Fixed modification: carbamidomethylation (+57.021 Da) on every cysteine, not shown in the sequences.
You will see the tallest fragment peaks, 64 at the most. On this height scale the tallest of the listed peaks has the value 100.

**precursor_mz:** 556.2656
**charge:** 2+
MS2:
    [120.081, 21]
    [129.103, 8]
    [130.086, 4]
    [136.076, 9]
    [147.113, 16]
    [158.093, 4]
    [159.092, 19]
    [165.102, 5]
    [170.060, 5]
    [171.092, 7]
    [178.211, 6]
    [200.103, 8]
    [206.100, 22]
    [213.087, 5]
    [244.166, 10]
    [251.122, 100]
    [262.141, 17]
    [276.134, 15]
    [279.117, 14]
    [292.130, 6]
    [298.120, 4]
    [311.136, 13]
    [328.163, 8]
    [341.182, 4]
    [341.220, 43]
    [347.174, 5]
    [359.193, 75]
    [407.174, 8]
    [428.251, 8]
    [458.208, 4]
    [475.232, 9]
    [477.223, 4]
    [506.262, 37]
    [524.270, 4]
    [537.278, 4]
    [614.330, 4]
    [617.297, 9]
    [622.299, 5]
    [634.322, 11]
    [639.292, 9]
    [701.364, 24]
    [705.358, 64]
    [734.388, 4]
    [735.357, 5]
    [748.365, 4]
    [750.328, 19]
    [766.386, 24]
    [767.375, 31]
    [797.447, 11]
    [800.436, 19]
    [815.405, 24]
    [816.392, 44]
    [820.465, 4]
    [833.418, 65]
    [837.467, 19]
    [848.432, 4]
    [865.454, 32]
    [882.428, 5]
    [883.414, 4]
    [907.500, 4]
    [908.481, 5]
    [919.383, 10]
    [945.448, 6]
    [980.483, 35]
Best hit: MFQAQFPDK - 0.99
Precursor error: -0.2 ppm; Protein: Ankyrin repeat and zinc finger domain-containing protein 1-like (LOC113501801, A0A7E5WDU0); Organism: Trichoplusia ni
Ion assignments:
  120.08 Imm-F
  129.10 y1-H2O+
  130.09 y1-NH3+
  147.11 y1+
  200.10 int(QA)
  213.09 int(PD)
  251.12 a2+
  262.14 y2+
  276.13 int(FQ)
  279.12 b2+
  328.16 int(QAQ)
  341.18 y3-H2O+
  347.17 int(FQA)
  359.19 y3+
  407.17 b3+
  475.23 int(FQAQ)
  506.26 y4+
  617.30 y5-NH3+
  634.32 y5+
  705.36 y6+
  815.41 y7-H2O+
  816.39 y7-NH3+
  833.42 y7+
  980.48 y8+

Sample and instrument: Species in the dataset: Spodoptera frugiperda and Trichoplusia ni. Conditions of this sample: strain: High Five; material: cells; extract: tryptic peptides, high pH reversed-phase prefractionated; method: MaxQuant Andromeda peak list, HCD FTMS. Digestion enzyme: trypsin. Fragments with a clear isotope pattern were recalculated as singly charged ions.